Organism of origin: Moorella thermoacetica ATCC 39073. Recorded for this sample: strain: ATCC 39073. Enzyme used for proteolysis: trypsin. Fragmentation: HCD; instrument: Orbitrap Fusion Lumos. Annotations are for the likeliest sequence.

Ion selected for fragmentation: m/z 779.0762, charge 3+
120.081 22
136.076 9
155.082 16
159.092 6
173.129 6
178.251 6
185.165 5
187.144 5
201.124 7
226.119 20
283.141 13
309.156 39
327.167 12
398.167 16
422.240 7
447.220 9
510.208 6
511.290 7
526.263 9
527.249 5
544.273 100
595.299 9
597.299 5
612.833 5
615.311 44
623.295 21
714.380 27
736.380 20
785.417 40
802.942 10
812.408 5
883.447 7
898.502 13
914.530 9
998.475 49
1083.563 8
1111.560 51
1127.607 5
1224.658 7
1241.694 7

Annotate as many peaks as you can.
mz,ion
120.081,imm(F)
155.082,internal PG
159.092,imm(W)
226.119,internal PGA
283.141,internal PGQ
327.167,internal PGAT
398.167,internal PGQD
447.220,y4
510.208,b4
511.290,internal PGATLA
526.263,y5-H2O
527.249,y5-NH3
544.273,y5
595.299,a5
597.299,y6-H2O
612.833,y13++
615.311,y6
623.295,b5
714.380,y7
736.380,b6
785.417,y8
883.447,b7
898.502,y9
998.475,b8
1083.563,a9
1111.560,b9
1127.607,y12
1224.658,y13

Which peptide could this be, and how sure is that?
WADHLIFDIPGATLAVAPGQDK
Probability correct: 99%

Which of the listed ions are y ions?
y4, y5, y6, y7, y8, y9, y12 and y13.